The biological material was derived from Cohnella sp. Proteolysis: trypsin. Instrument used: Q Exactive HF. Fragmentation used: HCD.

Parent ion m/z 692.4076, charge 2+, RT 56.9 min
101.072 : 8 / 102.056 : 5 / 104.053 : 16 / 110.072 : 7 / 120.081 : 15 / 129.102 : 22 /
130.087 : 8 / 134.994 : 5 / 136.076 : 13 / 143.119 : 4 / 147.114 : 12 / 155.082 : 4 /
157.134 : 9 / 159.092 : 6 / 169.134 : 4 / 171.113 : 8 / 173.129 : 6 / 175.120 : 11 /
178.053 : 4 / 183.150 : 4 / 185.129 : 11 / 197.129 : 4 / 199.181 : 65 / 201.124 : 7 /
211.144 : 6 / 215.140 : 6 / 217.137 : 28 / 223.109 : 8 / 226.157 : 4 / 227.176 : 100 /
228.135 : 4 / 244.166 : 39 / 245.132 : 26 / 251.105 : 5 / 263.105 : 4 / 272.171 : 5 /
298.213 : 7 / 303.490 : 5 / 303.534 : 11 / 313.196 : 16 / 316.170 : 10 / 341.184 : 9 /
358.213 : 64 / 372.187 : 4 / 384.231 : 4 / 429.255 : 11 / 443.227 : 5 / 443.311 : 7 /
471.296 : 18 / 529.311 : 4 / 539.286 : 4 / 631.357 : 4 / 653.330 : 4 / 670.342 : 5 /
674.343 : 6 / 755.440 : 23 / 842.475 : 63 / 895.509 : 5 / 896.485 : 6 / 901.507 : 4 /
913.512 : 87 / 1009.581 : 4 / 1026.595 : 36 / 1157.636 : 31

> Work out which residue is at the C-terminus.
K, lysine.

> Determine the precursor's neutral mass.
Multiplying (m/z − 1.00728) by 2 gives a neutral mass of 1382.801 Da.

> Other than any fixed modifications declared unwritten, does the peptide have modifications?
No.

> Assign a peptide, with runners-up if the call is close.
1. LLMLASGNILNPK - 0.99

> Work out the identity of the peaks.
imm. M at 104.053, y1-H2O at 129.102, y1-NH3 at 130.087, y1 at 147.114, LA-CO internal at 157.134, LA internal at 185.129, a2 at 199.181, LM-CO internal at 217.137, y2-H2O at 226.157, b2 at 227.176, NI internal at 228.135, y2 at 244.166, LM internal at 245.132, MLA internal at 316.170, y3-NH3 at 341.184, b3 at 358.213, SGNI internal at 372.187, LMLA internal at 429.255, b4 at 471.296, y7 at 755.440, y8 at 842.475, b9-H2O at 895.509, b9-NH3 at 896.485, b9 at 913.512, b10-NH3 at 1009.581, b10 at 1026.595, y11 at 1157.636

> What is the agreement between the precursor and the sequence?
The error is +3.7 ppm relative to the theoretical m/z of 692.4051.

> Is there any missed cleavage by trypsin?
Missed cleavages: none.

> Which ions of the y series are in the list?
y1, y2, y7, y8 and y11.

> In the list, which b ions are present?
b2, b3, b4, b9 and b10.